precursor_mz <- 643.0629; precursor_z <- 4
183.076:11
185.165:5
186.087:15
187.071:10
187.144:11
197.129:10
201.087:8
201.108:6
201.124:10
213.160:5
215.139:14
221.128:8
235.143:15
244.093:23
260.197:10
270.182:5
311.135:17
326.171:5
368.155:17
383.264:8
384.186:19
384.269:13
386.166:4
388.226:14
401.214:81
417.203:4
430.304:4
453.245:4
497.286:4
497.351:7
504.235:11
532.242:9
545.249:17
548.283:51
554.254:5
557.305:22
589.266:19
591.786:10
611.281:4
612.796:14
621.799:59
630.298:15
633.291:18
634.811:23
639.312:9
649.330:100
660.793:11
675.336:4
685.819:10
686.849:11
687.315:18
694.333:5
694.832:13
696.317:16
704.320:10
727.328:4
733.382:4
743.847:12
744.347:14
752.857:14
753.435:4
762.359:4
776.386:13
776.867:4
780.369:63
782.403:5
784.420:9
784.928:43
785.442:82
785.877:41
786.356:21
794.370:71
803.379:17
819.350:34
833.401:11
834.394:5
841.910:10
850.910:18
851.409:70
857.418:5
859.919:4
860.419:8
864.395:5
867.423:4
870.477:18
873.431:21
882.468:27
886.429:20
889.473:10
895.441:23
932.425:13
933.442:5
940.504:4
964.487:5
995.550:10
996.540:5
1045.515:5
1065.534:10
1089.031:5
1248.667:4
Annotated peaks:
y(3) 401.214
y(3)++ 201.108
y(4) 548.283
y(5) 649.330
y(6) 780.369
y(7) 851.409
y(8) 964.487
y(9) 1065.534
b(2) 201.087
b(4) 386.166
b(8) 794.370
b(14)++ 660.793
b(15)++ 696.317
b(16)++ 752.857
b(17)++ 803.379
b(18)++ 859.919
b(19)++ 895.441
y(3)-NH3 384.186
y(6)-H2O 762.359
y(7)-H2O 833.401
y(7)-NH3 834.394
y(7)-H2O++ 417.203
b(2)-H2O 183.076
b(3)-H2O 311.135
b(4)-H2O 368.155
b(7)-H2O 639.312
b(9)-NH3 864.395
b(15)-H2O++ 687.315
b(16)-H2O++ 743.847
b(16)-NH3++ 744.347
b(18)-H2O++ 850.910
b(19)-H2O++ 886.429
internal-QG 186.087
internal-IT-CO 187.144
internal-IT-H2O 197.129
internal-IT 215.139
b(18)++ isotope 860.419
Candidate sequences:
1) EAQGITGHSMGGHGALTIAMTFPER: 99%
Calculated monoisotopic mass: 2568.2213 Da | Intensity explained: 49% | Backbone bonds with an ion: 12 of 24 | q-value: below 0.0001 | Source protein: S-formylglutathione hydrolase (fghA, A1AXZ2) | Residues: 142-166 | Taxon: Paracoccus denitrificans

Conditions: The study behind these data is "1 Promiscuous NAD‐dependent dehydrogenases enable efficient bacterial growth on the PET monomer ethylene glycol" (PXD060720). Sample from Paracoccus denitrificans SD1. Sample conditions: material: cells. Protein cleavage by trypsin. MS instrument: Orbitrap Exploris 480 | fragmentation: HCD.